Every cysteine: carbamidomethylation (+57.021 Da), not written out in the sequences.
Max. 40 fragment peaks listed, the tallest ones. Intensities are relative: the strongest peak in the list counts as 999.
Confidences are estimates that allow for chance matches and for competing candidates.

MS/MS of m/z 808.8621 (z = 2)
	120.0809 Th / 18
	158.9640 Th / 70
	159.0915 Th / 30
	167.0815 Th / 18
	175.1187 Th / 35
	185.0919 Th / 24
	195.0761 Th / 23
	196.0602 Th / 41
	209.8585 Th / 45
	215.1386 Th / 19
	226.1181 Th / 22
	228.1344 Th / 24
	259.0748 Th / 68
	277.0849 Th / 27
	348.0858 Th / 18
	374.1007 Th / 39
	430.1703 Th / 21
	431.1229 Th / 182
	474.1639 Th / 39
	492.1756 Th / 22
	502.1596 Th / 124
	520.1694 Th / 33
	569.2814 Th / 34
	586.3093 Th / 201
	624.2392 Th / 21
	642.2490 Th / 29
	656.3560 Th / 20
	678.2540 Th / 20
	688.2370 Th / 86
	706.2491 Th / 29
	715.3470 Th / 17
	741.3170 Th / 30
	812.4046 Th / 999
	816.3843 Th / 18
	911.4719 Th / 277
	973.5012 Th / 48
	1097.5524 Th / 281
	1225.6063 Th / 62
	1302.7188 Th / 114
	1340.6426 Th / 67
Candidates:
1) EM(ox)DGAWVPEPWGAR, probability 99%
Mods: oxidation on M2 | Calculated mass: 1615.7089 Da | Mass error: +0.4 ppm | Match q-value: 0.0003 | Organism: Nitrososphaera viennensis
Peak identities: immonium W = 159.0915, y1 = 175.1187, b2-H2O = 259.0748, b2 = 277.0849, b3-H2O = 374.1007, int(DGAW) = 430.1703, b4-H2O = 431.1229, a5 = 492.1756, b5-H2O = 502.1596, b5 = 520.1694, y5-NH3 = 569.2814, y5 = 586.3093, b6-CH4SO = 642.2490, a6 = 678.2540, b6-H2O = 688.2370, b6 = 706.2491, y6 = 715.3470, b7-CH4SO = 741.3170, y7 = 812.4046, y8 = 911.4719, y9 = 1097.5524, y11 = 1225.6063, y12 = 1340.6426

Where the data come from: The sample analysed here came from Nitrososphaera viennensis EN76. Conditions of this sample: strain: EN76; material: membrane fraction; medium: freshwater medium with ammonium chloride and pyruvate; setting: continuous bioreactor culture; extract: n-dodecyl-beta-D-maltoside solubilised membrane proteins, gel bands. The protein sample was treated with trypsin for digestion. The mass spectrometer was Q Exactive HF. The software merged each recognised isotope cluster into one peak at charge 1.